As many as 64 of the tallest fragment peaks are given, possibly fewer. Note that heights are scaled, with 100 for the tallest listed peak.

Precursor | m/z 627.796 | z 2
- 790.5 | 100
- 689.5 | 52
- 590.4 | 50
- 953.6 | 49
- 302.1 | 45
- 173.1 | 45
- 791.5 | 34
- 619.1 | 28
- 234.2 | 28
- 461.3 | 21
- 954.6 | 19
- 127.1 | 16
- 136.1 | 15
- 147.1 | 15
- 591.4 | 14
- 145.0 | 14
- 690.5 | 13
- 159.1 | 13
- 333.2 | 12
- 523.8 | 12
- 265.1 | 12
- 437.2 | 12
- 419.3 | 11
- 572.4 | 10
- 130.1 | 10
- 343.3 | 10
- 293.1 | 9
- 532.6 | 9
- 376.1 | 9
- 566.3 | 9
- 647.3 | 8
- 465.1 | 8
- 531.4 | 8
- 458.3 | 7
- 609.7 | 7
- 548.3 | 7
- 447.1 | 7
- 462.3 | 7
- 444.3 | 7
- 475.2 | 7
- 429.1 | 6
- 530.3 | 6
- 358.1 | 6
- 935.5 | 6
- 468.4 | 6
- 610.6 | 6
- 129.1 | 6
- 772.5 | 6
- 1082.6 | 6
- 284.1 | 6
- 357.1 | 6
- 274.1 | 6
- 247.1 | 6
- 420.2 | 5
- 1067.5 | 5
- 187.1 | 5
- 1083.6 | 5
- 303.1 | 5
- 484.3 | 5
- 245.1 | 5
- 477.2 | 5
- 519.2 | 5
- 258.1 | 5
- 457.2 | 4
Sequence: GDEYTVEQVSK (0.99)
Mods: none; Share of listed intensity explained: 75%; Bonds covered: 9 of 10; Source protein: Acetolactate synthase small subunit (Ccel_3436, B8I1T9); Protein positions: 53-63; Stretches of unproven order: G1-D2
Fragment annotation:
- 790.5 | 100 [y7+]
- 689.5 | 52 [y6+]
- 590.4 | 50 [y5+]
- 953.6 | 49 [y8+]
- 302.1 | 45 [b3+]
- 173.1 | 45 [b2+]
- 791.5 | 34 [y7+ 13C]
- 619.1 | 28 [p-H2O++]
- 234.2 | 28 [y2+]
- 461.3 | 21 [y4+]
- 954.6 | 19 [y8+ 13C]
- 127.1 | 16 [unassigned]
- 136.1 | 15 [immonium Y]
- 147.1 | 15 [y1+]
- 591.4 | 14 [y5+ 13C]
- 145.0 | 14 [a2+]
- 690.5 | 13 [y6+ 13C]
- 159.1 | 13 [unassigned]
- 333.2 | 12 [y3+]
- 523.8 | 12 [unassigned]
- 265.1 | 12 [unassigned]
- 437.2 | 12 [a4+]
- 419.3 | 11 [unassigned]
- 572.4 | 10 [y5-H2O+]
- 130.1 | 10 [y1-NH3+]
- 343.3 | 10 [unassigned]
- 293.1 | 9 [unassigned]
- 532.6 | 9 [unassigned]
- 376.1 | 9 [unassigned]
- 566.3 | 9 [b5+]
- 647.3 | 8 [b6-H2O+]
- 465.1 | 8 [b4+]
- 531.4 | 8 [unassigned]
- 458.3 | 7 [unassigned]
- 609.7 | 7 [unassigned]
- 548.3 | 7 [b5-H2O+]
- 447.1 | 7 [b4-H2O+]
- 462.3 | 7 [y4+ 13C]
- 444.3 | 7 [y4-NH3+]
- 475.2 | 7 [unassigned]
- 429.1 | 6 [unassigned]
- 530.3 | 6 [unassigned]
- 358.1 | 6 [unassigned]
- 935.5 | 6 [y8-H2O+]
- 468.4 | 6 [unassigned]
- 610.6 | 6 [unassigned]
- 129.1 | 6 [y1-H2O+]
- 772.5 | 6 [y7-H2O+]
- 1082.6 | 6 [y9+]
- 284.1 | 6 [b3-H2O+]
- 357.1 | 6 [unassigned]
- 274.1 | 6 [a3+]
- 247.1 | 6 [unassigned]
- 420.2 | 5 [unassigned]
- 1067.5 | 5 [unassigned]
- 187.1 | 5 [unassigned]
- 1083.6 | 5 [unassigned]
- 303.1 | 5 [unassigned]
- 484.3 | 5 [unassigned]
- 245.1 | 5 [unassigned]
- 477.2 | 5 [y8++]
- 519.2 | 5 [unassigned]
- 258.1 | 5 [unassigned]
- 457.2 | 4 [unassigned]

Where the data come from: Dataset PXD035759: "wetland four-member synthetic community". Sample details: organism: Ruminiclostridium cellulolyticum + Desulfovibrio vulgaris + Methanospirillum hungatei + Methanosaeta concilii; strain: H10 + Hildenborough + JF-1 + GP6; material: cells (quad-culture cell pellet); medium: modified VM medium with 10 g/L cellulose. Digest: trypsin. Acquisition details: instrument LTQ Orbitrap Elite, fragmentation HCD. MS2 resolution: low (0.5 m/z tolerance).